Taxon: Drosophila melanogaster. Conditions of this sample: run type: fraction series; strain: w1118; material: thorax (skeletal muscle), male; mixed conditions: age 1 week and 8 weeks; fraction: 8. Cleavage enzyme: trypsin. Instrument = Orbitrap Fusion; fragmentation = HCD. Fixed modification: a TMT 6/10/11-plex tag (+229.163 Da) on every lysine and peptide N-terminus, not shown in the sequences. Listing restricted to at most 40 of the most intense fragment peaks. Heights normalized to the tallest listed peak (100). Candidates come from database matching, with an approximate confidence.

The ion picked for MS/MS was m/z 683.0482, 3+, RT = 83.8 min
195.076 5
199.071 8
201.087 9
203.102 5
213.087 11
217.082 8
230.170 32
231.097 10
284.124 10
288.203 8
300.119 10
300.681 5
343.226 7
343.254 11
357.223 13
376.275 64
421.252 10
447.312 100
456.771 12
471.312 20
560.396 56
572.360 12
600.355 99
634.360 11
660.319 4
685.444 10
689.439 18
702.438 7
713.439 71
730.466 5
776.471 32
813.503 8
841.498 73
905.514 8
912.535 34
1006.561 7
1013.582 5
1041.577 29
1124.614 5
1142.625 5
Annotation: {"y1+": 376.28, "y2+": 447.31, "y3+": 560.40, "y4+": 689.44, "y5+": 776.47, "y6+": 905.51, "y7+": 1006.56, "b1+": 343.25, "b2+": 471.31, "b3+": 600.36, "b4+": 713.44, "b5+": 841.50, "b6+": 912.54, "b7+": 1041.58, "b8+": 1142.63, "b8-H2O+": 1124.61, "a3+": 572.36, "a4+": 685.44, "a5+": 813.50, "a7+": 1013.58, "internal ES-H2O": 199.07, "internal AE": 201.09, "internal ET-CO": 203.10, "internal ET-H2O": 213.09, "internal ES": 217.08, "internal ET": 231.10, "whole tag": 230.17}
Sequence: LQEIQAETESELAK
How sure: 0.99
Could also be: none close
Mods: only the fixed ones | Elemental formula: C83[13C]8H153N19[15N]2O31 | Monoisotopic mass: 2046.1250 Da | Mass error: -1.1 ppm | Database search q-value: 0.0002 | Source protein: Transport and Golgi organization protein 1 (Tango1, Q9VMA7) | Protein positions: 998-1011 | Species: Drosophila melanogaster | Observed mass: 2046.123 Da | Residues whose order the peaks leave open: none